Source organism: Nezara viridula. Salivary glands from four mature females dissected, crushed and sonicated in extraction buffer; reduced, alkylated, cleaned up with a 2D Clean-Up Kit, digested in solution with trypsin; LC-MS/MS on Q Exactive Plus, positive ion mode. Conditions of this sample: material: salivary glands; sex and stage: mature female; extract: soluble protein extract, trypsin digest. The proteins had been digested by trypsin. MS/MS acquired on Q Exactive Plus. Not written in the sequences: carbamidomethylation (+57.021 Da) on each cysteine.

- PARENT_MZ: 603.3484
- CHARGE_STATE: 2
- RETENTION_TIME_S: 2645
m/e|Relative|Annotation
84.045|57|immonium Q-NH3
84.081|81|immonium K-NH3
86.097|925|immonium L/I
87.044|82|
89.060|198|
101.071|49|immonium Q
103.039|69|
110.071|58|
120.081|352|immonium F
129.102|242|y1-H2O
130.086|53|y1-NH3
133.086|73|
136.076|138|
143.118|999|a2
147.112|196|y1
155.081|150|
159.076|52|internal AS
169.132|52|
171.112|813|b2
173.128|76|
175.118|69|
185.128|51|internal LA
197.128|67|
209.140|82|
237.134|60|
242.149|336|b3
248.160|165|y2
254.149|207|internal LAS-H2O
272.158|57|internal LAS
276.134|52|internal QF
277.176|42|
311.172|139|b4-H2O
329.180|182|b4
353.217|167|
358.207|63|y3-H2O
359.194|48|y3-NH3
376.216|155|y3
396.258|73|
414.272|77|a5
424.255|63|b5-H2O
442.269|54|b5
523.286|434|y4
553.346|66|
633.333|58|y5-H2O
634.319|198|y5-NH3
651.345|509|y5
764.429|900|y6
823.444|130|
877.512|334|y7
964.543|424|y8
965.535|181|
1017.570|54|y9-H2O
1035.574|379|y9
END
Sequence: GLASLLQFQTK 0.99
Calculated mass: 1204.6816 Da
Mass error: +0.6 ppm
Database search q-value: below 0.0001
Source protein: Vitellogenin domain-containing protein (NEZAVI_LOCUS15020, A0A9P0HSY0)
Protein positions: 131-141
Taxon: Nezara viridula
Neutral mass: 1204.682 Da
Residues whose order the peaks leave open: G1-L2